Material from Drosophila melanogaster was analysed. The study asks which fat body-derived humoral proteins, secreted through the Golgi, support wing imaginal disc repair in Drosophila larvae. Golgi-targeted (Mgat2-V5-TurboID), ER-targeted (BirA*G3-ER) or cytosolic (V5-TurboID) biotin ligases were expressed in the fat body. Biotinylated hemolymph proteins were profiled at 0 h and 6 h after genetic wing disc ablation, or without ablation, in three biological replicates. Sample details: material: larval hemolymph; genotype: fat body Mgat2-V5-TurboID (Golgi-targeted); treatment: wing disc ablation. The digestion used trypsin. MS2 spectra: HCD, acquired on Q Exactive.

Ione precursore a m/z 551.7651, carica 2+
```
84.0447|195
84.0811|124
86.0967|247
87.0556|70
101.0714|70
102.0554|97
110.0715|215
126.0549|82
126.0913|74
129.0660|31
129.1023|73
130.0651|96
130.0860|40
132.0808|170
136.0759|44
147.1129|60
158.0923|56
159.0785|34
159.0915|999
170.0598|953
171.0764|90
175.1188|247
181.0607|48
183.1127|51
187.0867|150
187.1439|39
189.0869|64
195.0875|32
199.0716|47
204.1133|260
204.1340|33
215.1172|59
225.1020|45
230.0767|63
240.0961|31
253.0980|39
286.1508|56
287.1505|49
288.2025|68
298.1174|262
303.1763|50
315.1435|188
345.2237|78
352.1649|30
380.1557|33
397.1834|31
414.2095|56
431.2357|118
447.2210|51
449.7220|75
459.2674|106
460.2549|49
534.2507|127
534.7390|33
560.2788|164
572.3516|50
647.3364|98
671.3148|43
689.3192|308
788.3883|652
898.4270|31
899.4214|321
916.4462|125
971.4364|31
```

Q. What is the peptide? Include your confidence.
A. WQVEEQQR (near certain)

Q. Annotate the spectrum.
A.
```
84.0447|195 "imm(E-H2O)"
84.0811|124 "?"
86.0967|247 "?"
87.0556|70 "?"
101.0714|70 "imm(Q)"
102.0554|97 "imm(E)"
110.0715|215 "?"
126.0549|82 "?"
126.0913|74 "?"
129.0660|31 "?"
129.1023|73 "?"
130.0651|96 "?"
130.0860|40 "?"
132.0808|170 "?"
136.0759|44 "?"
147.1129|60 "?"
158.0923|56 "y1-NH3"
159.0785|34 "?"
159.0915|999 "imm(W)"
170.0598|953 "?"
171.0764|90 "?"
175.1188|247 "y1"
181.0607|48 "?"
183.1127|51 "?"
187.0867|150 "?"
187.1439|39 "?"
189.0869|64 "?"
195.0875|32 "?"
199.0716|47 "?"
204.1133|260 "?"
204.1340|33 "?"
215.1172|59 "?"
225.1020|45 "?"
230.0767|63 "?"
240.0961|31 "?"
253.0980|39 "?"
286.1508|56 "y2-NH3"
287.1505|49 "a2"
288.2025|68 "?"
298.1174|262 "b2-NH3"
303.1763|50 "y2"
315.1435|188 "b2"
345.2237|78 "?"
352.1649|30 "?"
380.1557|33 "?"
397.1834|31 "b3-NH3"
414.2095|56 "b3"
431.2357|118 "y3"
447.2210|51 "?"
449.7220|75 "y7-H2O²⁺"
459.2674|106 "?"
460.2549|49 "?"
534.2507|127 "?"
534.7390|33 "?"
560.2788|164 "y4"
572.3516|50 "?"
647.3364|98 "?"
671.3148|43 "y5-H2O"
689.3192|308 "y5"
788.3883|652 "y6"
898.4270|31 "y7-H2O"
899.4214|321 "y7-NH3"
916.4462|125 "y7"
971.4364|31 "?"
```

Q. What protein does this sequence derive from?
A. Tiggrin (Tig, Q9VMD9), residues 1366 to 1373.

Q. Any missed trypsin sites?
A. No missed sites.

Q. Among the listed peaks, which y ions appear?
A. y1, y2, y3, y4, y5, y6 and y7.